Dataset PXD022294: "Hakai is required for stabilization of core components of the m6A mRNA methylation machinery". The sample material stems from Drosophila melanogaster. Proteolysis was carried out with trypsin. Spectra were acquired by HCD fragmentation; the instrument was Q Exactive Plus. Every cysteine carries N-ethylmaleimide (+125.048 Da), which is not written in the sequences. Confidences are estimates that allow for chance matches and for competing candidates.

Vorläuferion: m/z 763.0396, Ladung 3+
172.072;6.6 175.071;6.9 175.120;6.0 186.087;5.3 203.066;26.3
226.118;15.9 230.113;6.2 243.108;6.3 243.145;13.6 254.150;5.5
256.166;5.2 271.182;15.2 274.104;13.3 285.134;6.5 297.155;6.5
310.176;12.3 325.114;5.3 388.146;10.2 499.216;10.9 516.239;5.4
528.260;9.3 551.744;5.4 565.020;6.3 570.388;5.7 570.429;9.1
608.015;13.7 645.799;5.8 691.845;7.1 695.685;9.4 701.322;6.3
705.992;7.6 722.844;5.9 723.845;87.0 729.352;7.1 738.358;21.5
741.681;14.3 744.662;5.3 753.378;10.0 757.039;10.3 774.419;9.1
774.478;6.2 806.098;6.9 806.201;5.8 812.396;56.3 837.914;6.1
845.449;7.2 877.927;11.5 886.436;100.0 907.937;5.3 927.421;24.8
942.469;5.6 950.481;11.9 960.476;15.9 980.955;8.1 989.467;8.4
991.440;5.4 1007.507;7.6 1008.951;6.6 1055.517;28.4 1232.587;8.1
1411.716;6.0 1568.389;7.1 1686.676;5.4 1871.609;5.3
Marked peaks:
- 310.176: y2
- 812.396: y7
- 927.421: y8
- 1055.517: y9
- 528.260: y9++
- 837.914: y14++
- 886.436: y15++
- 950.481: y16++
- 1007.507: y17++
- 695.685: y18+++
- 203.066: b2
- 274.104: b3
- 388.146: b4
- 516.239: b5
- 991.440: b9
- 1232.587: b11
- 738.358: b13++
- 907.937: b17++
- 989.467: b18++
- 877.927: y15-NH3++
- 499.216: b5-NH3
- 551.744: b10-NH3++
- 729.352: b13-H2O++
- 980.955: b18-NH3++
- 175.071: a2
- 757.039: p-H2O+++
- 172.072: NG internal
- 186.087: AN internal
- 243.108: NQ internal
- 243.145: NK internal
Top hit: SDANKPTYNQIKDPNGAYYK (confidence 99%)
Elemental formula: C101H151N27O34
Theoretical neutral mass: 2286.0917 Da
Error: +2.3 ppm
Explained intensity: 57%
Backbone bonds with an ion: 11 of 19
Order taken from the database: S1-D2, T7-N9, Q10-I11, P14-A17, Y19-K20